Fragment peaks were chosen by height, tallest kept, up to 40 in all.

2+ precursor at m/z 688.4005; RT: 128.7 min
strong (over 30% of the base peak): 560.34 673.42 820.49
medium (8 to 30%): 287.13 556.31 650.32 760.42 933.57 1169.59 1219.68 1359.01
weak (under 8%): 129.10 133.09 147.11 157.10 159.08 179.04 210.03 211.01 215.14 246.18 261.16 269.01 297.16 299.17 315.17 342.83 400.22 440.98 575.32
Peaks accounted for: 820.49 (y(8)), 560.34 (y(6)), 673.42 (y(7)), 933.57 (y(9)), 287.13 (internal TGQ), 556.31 (b(5)), 157.10 (b(1)), 400.22 (internal TGQL), 297.16 (b(3)-H2O), 315.17 (b(3)), 129.10 (a(1)), 299.17 (internal GQL), 147.11 (y(1)), 246.18 (y(2)), 261.16 (internal LF), 159.08 (internal TG)
Peptide candidates:
  (carb)-LTGQLFLGGSIVK: 0.85
Elemental formula: C63H106N16O18
Mass error: -0.5 ppm
Backbone bonds with an ion: 8 of 12
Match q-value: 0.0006

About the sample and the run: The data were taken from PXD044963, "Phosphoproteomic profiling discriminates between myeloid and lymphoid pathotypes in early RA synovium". Sample: Homo sapiens. The sample: material: synovial tissue biopsy; clinical group: rheumatoid arthritis, myeloid pathotype; treatment: none (treatment-naive); extract: total proteome. Protease: trypsin. The instrument in this experiment was Q Exactive.